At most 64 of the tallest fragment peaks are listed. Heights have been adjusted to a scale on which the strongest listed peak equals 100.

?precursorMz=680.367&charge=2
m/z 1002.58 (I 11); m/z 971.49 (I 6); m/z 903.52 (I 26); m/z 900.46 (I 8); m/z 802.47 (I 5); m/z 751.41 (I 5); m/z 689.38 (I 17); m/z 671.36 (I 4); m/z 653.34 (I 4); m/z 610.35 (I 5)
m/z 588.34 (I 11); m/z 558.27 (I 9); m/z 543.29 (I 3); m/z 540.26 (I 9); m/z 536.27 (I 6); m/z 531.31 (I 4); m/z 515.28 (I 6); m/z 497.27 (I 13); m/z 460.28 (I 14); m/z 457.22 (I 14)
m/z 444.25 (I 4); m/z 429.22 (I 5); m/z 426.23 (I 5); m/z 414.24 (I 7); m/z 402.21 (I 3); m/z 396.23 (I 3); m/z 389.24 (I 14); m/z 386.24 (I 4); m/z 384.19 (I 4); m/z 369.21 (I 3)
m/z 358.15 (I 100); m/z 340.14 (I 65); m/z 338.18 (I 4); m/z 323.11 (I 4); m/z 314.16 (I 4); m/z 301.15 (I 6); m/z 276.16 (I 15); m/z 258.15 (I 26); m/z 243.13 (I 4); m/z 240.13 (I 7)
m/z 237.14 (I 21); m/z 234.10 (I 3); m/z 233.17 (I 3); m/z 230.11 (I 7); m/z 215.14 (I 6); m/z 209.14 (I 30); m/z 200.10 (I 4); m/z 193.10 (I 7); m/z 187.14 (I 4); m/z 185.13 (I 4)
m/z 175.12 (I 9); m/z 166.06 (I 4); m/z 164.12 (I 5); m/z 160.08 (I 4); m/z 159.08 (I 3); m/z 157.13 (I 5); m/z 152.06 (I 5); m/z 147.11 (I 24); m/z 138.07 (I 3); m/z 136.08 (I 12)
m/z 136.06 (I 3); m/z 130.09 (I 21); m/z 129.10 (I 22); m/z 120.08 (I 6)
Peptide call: GYHVTITGAALEK
Certainty: 0.99
Molecular formula: C61H98N16O19 | Calculated monoisotopic mass: 1358.7194 Da | Share of listed intensity explained: 81% | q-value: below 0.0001 | Protein's organism: Proteus mirabilis | Neutral mass: 1358.719 Da | Stretches of unproven order: G1-H3
Peak labels:
m/z 1002.58 (I 11) [y10]; m/z 971.49 (I 6) [b10]; m/z 903.52 (I 26) [y9]; m/z 900.46 (I 8) [b9]; m/z 802.47 (I 5) [y8]; m/z 751.41 (I 5) [unassigned]; m/z 689.38 (I 17) [y7]; m/z 671.36 (I 4) [b6]; m/z 653.34 (I 4) [b6-H2O]; m/z 610.35 (I 5) [unassigned]
m/z 588.34 (I 11) [y6]; m/z 558.27 (I 9) [b5]; m/z 543.29 (I 3) [unassigned]; m/z 540.26 (I 9) [b5-H2O]; m/z 536.27 (I 6) [unassigned]; m/z 531.31 (I 4) [y5]; m/z 515.28 (I 6) [unassigned]; m/z 497.27 (I 13) [unassigned]; m/z 460.28 (I 14) [y4]; m/z 457.22 (I 14) [b4]
m/z 444.25 (I 4) [unassigned]; m/z 429.22 (I 5) [a4]; m/z 426.23 (I 5) [unassigned]; m/z 414.24 (I 7) [unassigned]; m/z 402.21 (I 3) [unassigned]; m/z 396.23 (I 3) [unassigned]; m/z 389.24 (I 14) [y3]; m/z 386.24 (I 4) [unassigned]; m/z 384.19 (I 4) [unassigned]; m/z 369.21 (I 3) [unassigned]
m/z 358.15 (I 100) [b3]; m/z 340.14 (I 65) [b3-H2O]; m/z 338.18 (I 4) [internal-HVT]; m/z 323.11 (I 4) [unassigned]; m/z 314.16 (I 4) [unassigned]; m/z 301.15 (I 6) [internal-TGAA]; m/z 276.16 (I 15) [y2]; m/z 258.15 (I 26) [y2-H2O]; m/z 243.13 (I 4) [internal-LE]; m/z 240.13 (I 7) [unassigned]
m/z 237.14 (I 21) [internal-HV]; m/z 234.10 (I 3) [unassigned]; m/z 233.17 (I 3) [unassigned]; m/z 230.11 (I 7) [internal-TGA]; m/z 215.14 (I 6) [internal-TI]; m/z 209.14 (I 30) [internal-HV-CO]; m/z 200.10 (I 4) [internal-GAA]; m/z 193.10 (I 7) [a2]; m/z 187.14 (I 4) [internal-TI-CO]; m/z 185.13 (I 4) [internal-AL]
m/z 175.12 (I 9) [unassigned]; m/z 166.06 (I 4) [unassigned]; m/z 164.12 (I 5) [unassigned]; m/z 160.08 (I 4) [unassigned]; m/z 159.08 (I 3) [internal-TG]; m/z 157.13 (I 5) [internal-AL-CO]; m/z 152.06 (I 5) [unassigned]; m/z 147.11 (I 24) [y1]; m/z 138.07 (I 3) [unassigned]; m/z 136.08 (I 12) [Imm-Y]
m/z 136.06 (I 3) [unassigned]; m/z 130.09 (I 21) [y1-NH3]; m/z 129.10 (I 22) [y1-H2O]; m/z 120.08 (I 6) [unassigned]

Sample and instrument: Species listed for the study: Candida albicans and Proteus mirabilis HI4320. Peptides were generated by digestion with trypsin. MS used: Q Exactive HF.